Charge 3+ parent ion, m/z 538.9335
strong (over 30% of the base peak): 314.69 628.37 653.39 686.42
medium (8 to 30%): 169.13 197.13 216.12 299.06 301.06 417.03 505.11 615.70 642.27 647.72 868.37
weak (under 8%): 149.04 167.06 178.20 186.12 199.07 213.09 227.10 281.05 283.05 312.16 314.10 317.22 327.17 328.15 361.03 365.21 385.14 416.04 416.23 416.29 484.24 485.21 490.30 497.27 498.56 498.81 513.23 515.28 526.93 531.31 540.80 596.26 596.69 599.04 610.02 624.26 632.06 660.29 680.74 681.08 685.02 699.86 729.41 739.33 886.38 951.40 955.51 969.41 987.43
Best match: ESDAKEPETPDVGKL (99%)
Modified residues: none; Chemical formula: C68H111N17O28; Intensity explained: 30%; Bond coverage: 7 of 14; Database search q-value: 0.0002; Protein match: Uncharacterized protein (LOC112275912, A0A2K1IJ93); Residues whose order the peaks leave open: E1-S2, D3-E6, P7-E8, G13-L15
Peak annotations:
m/z 314.69: y6²⁺
m/z 628.37: y6
m/z 642.27: b6-H2O
m/z 868.37: b8-H2O
m/z 416.29: y4
m/z 531.31: y5
m/z 729.41: y7
m/z 969.41: b9-H2O
m/z 497.27: internal PDVGK
m/z 317.22: y3
m/z 955.51: y9
m/z 365.21: y7²⁺
m/z 314.10: b3-H2O
m/z 312.16: internal PDV
m/z 739.33: b7-H2O
m/z 385.14: b4-H2O
m/z 484.24: internal KEPE
m/z 699.86: y13²⁺
m/z 513.23: b5-H2O
m/z 199.07: b2-H2O
m/z 886.38: b8
m/z 328.15: internal PET
m/z 660.29: b6
m/z 485.21: b9-H2O²⁺
m/z 987.43: b9

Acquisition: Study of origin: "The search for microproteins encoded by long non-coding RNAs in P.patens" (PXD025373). Sample origin: Physcomitrium patens. Sample details: material: gametophore; extract: endogenous peptides. Which protease was used? None; the peptides were measured undigested. Acquisition: HCD on Q Exactive HF.